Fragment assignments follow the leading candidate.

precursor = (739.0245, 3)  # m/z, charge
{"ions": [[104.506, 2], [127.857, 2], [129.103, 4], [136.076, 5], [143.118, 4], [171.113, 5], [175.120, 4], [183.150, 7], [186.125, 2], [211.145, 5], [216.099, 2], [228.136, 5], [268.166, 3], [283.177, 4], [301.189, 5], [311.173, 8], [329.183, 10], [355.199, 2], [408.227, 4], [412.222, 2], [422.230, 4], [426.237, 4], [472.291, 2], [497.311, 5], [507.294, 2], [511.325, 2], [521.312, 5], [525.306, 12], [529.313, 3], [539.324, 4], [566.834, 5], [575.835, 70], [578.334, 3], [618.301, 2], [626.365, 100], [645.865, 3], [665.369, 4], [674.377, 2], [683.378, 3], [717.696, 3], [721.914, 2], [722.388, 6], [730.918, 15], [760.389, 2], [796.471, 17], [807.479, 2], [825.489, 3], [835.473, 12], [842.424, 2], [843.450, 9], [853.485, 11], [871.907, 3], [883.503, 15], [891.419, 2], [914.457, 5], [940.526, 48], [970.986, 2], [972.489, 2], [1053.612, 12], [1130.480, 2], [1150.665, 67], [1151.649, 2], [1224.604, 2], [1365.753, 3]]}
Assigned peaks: y1 +R at 175.120, y4 +WQE at 618.301, y6 +PK at 843.450, y6++ at 422.230, y7 +E at 972.489, y12++ at 760.389, b9 at 1130.480, p-CH4SO+++ at 717.696, imm Y at 136.076
Match: M(ox)QEKYSFAEIEPKWQER 90%
Mods: oxidation on M1
Mass error: +4.6 ppm
Explained intensity: 6%
Organism: Acididesulfobacillus acetoxydans
Observed mass: 2214.052 Da
Likely also present: IGGTPLGSGIPGPVTR/2 at m/z 739.92, with b2 at 171.113, b3 at 228.136, b4 at 329.183, b5 at 426.237, y4 at 472.291, y5 at 529.313, b6 at 539.324, y6 at 626.365, b8 at 683.378, y8 at 796.471, b10 at 853.485, y9 at 883.503, y10 at 940.526, y11 at 1053.612, y12 at 1150.665, y15 at 1365.753

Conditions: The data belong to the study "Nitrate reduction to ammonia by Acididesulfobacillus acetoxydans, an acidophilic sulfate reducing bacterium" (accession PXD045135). Source species: Acididesulfobacillus acetoxydans. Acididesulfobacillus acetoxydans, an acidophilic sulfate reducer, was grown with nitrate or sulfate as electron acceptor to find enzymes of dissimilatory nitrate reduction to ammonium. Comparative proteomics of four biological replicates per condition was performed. Experimental condition: strain: DSM 29876; material: cells; medium: anoxic basal medium with glycerol and yeast extract; time: mid-exponential phase; treatment: sulfate as electron acceptor (20 mM sulfate). Cleavage enzyme: trypsin. Instrument: Orbitrap Exploris 480; fragmentation: HCD.